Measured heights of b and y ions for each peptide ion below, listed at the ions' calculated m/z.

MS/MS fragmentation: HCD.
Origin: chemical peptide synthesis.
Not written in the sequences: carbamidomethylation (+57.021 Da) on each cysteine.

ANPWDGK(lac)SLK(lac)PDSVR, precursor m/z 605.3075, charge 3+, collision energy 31
573.299 Th / 100 <y5>
773.415 Th / 20 <y6>
186.087 Th / 19 <b2>
361.219 Th / 19 <y3>
175.119 Th / 18 <y1>
287.153 Th / 16 <y5++>
973.531 Th / 13 <y8>
387.211 Th / 8 <y6++>
476.246 Th / 7 <y4>
469.219 Th / 7 <b4>
886.499 Th / 6 <y7>
841.384 Th / 5 <b7>
1345.696 Th / 3 <y11>
814.918 Th / 3 <y13++>
584.246 Th / 3 <b5>
1041.500 Th / 3 <b9>
274.187 Th / 2 <y2>
641.268 Th / 2 <b6>
928.416 Th / 2 <b8>
283.140 Th / 2 <b3>
727.352 Th / 1 <b12++>
1173.647 Th / 1 <y9>
1230.669 Th / 1 <y10>
621.312 Th / 1 <b10++>
615.838 Th / 1 <y10++>
521.254 Th / 1 <b9++>
1241.616 Th / 1 <b10>
1531.775 Th / 1 <y12>
443.753 Th / 1 <y7++>

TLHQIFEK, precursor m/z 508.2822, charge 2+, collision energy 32
401.216 Th / 100 <y6++>
147.113 Th / 53 <y1>
801.425 Th / 33 <y6>
664.366 Th / 21 <y5>
352.198 Th / 20 <b3>
457.758 Th / 15 <y7++>
480.257 Th / 13 <b4>
536.308 Th / 12 <y4>
423.224 Th / 11 <y3>
215.139 Th / 11 <b2>
276.155 Th / 9 <y2>
593.341 Th / 7 <b5>
740.409 Th / 7 <b6>
869.452 Th / 3 <b7>
914.509 Th / 2 <y7>
435.229 Th / 2 <b7++>

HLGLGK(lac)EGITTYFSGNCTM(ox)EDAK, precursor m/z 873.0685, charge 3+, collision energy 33
864.457 Th / 100 <b8>
977.541 Th / 76 <b9>
807.436 Th / 54 <b7>
251.150 Th / 37 <b2>
147.113 Th / 35 <y1>
218.150 Th / 35 <y2>
1179.637 Th / 30 <b11>
678.393 Th / 30 <b6>
1342.700 Th / 25 <b12>
710.303 Th / 21 <y6>
489.274 Th / 19 <b9++>
432.732 Th / 16 <b8++>
1041.398 Th / 15 <y9>
462.219 Th / 14 <y4>
609.255 Th / 13 <y5>
404.222 Th / 11 <b7++>

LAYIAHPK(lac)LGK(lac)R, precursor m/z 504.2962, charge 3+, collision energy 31
842.509 Th / 100 <y6>
663.880 Th / 87 <y10++>
699.399 Th / 49 <y11++>
185.128 Th / 38 <b2>
490.288 Th / 30 <y7++>
421.758 Th / 30 <y6++>
582.348 Th / 23 <y9++>
525.806 Th / 19 <y8++>
1050.605 Th / 15 <y8>
348.192 Th / 14 <b3>
979.568 Th / 13 <y7>
175.119 Th / 10 <y1>
545.341 Th / 8 <y4>
745.457 Th / 6 <y5>
432.257 Th / 6 <y3>
461.276 Th / 2 <b4>
1163.690 Th / 1 <y9>
669.372 Th / 1 <b6>
1079.625 Th / 1 <b9>
532.313 Th / 1 <b5>
966.541 Th / 1 <b8>

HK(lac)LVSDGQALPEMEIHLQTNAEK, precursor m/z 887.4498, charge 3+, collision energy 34
1539.747 Th / 100 <y13>
1008.511 Th / 76 <b9>
338.182 Th / 66 <b2>
770.377 Th / 44 <y13++>
550.335 Th / 43 <b4>
940.485 Th / 43 <y8>
1121.595 Th / 40 <b10>
147.113 Th / 32 <y1>
937.474 Th / 31 <b8>
752.394 Th / 31 <b6>
803.426 Th / 24 <y7>
690.342 Th / 20 <y6>
451.266 Th / 18 <b3>
1053.569 Th / 17 <y9>
562.283 Th / 15 <y5>
405.211 Th / 13 <b7++>
1313.652 Th / 12 <y11>
276.155 Th / 12 <y2>
637.367 Th / 11 <b5>
504.759 Th / 10 <b9++>
809.415 Th / 10 <b7>
1182.611 Th / 10 <y10>
469.241 Th / 9 <b8++>
657.330 Th / 7 <y11++>
470.746 Th / 7 <y8++>
826.919 Th / 7 <y14++>
347.193 Th / 7 <y3>
461.235 Th / 6 <y4>
1652.831 Th / 6 <y14>
376.701 Th / 4 <b6++>